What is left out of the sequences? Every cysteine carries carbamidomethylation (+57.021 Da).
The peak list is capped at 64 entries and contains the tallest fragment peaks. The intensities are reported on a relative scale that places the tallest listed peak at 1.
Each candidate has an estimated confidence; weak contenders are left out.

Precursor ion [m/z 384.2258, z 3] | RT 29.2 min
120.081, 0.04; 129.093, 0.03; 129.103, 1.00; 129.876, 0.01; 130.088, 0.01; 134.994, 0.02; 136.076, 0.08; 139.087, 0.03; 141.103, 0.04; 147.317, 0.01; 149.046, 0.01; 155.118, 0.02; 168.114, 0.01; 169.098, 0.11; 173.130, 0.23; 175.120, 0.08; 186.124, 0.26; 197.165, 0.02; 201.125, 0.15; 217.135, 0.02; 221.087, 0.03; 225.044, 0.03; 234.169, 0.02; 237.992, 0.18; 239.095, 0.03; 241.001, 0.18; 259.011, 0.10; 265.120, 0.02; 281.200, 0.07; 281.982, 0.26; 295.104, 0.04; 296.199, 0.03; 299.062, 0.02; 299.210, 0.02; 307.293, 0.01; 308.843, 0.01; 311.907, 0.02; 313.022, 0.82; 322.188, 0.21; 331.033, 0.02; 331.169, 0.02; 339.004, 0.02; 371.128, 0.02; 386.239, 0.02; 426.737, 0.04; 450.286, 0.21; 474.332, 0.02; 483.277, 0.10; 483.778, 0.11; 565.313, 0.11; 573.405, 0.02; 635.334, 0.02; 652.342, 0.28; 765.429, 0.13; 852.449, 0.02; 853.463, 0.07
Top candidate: GKLSLSDKFR
Estimated confidence: high, 99%
Molecular formula: C51H87N15O15 | Theoretical neutral mass: 1149.6506 Da | Bond coverage: 8 of 9 | Protein: Sterile alpha motif domain-containing protein 15 (SAMD15, Q9P1V8) | Position in protein: 447-456 | Protein's organism: Homo sapiens | Neutral mass: 1149.656 Da | Order not fixed by the main ion series: G1-K2
Fragment matches:
* 120.081 = imm. F
* 141.103 = b3-H2O++
* 168.114 = b2-H2O
* 169.098 = b2-NH3
* 175.120 = y1
* 186.124 = b2
* 217.135 = y3-NH3++
* 281.200 = b3-H2O
* 299.210 = b3
* 322.188 = y2
* 386.239 = b4
* 426.737 = y7++
* 450.286 = y3
* 483.277 = y8++
* 483.778 = y8++ 13C
* 565.313 = y4
* 652.342 = y5
* 765.429 = y6

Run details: Organism(s): Homo sapiens. Protease for the digest: trypsin. Precursor fragmentation: HCD.